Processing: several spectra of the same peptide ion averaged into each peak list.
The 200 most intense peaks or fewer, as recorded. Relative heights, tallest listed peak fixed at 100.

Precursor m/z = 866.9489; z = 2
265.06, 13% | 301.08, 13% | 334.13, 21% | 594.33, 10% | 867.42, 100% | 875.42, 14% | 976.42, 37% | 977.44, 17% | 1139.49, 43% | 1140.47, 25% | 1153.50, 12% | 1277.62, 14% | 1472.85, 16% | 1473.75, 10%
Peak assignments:
- y8, 875.42
- y9 +T, 976.42
- y10 +Y, 1139.49
- y13 +PVH, 1472.85
- b5, 594.33
- y9+i, 977.44
- y10+i, 1140.47
- y13+i, 1473.75
Interpretation: FIPVHYTSENVLEGK (confidence 90%)
Modifications: none
Formula: C80H121N19O24

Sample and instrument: Sample origin: Zea mays. The fragmentation method was HCD. The fragment scans are low resolution (about ±0.5 m/z).